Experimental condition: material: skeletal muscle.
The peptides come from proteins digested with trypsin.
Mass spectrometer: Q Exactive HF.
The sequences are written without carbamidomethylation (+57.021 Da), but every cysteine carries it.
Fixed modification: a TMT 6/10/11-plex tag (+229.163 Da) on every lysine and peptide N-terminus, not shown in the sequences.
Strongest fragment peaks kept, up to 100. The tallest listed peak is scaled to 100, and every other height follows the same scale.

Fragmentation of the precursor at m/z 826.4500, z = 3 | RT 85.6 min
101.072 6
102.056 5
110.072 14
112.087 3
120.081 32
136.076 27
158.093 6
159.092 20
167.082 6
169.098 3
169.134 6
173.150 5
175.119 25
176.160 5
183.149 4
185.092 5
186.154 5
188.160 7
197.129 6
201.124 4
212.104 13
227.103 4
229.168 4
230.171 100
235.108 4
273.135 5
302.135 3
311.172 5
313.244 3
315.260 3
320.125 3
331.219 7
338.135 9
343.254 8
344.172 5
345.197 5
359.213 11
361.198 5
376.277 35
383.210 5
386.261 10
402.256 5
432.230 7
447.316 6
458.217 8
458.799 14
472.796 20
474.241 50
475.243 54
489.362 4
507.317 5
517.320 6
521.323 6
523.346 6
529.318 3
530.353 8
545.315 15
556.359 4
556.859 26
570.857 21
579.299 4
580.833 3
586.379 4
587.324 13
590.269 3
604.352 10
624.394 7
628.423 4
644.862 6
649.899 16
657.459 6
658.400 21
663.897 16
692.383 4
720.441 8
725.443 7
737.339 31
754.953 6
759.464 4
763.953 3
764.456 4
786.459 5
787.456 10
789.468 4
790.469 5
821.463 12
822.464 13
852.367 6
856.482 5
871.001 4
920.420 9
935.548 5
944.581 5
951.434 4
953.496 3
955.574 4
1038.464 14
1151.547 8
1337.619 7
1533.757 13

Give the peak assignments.
- whole tag, 230.171
- y3, 475.243
- b2, 474.241
- Imm-F, 120.081
- y5, 737.339
- y1, 175.119
- b6++, 570.857
- b4++, 472.796
- Imm-W, 159.092
- b7++, 663.897
- y8, 1038.464
- b3, 587.324
- y12, 1533.757
- b1, 359.213
- b8++, 720.441
- y9, 1151.547
- y3-NH3, 458.217
- a1, 331.219
- y10, 1337.619
- int PV, 197.129
- b5++, 521.323
- y1-NH3, 158.093
- int PV-CO, 169.134
- b9-H2O++, 754.953
- y6, 852.367
- int PVW, 383.210
- Imm-E, 102.056
- b4, 944.581
- y2-NH3, 344.172
- y2, 361.198
- y7, 951.434
- int LS, 201.124
- b11++, 871.001
- b9++ iso1, 764.456
- int DIK, 586.379
- Imm-R-NH3, 112.087
- y4, 590.269
- b9++, 763.953
- int SVD, 302.135

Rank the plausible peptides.
EDIKPVWLSVDFDNWR (confidence 99%)

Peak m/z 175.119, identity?
m/z 175.119 is assigned as y1, that is, the last residue (R), charge 1+.

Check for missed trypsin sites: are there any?
The peptide contains none.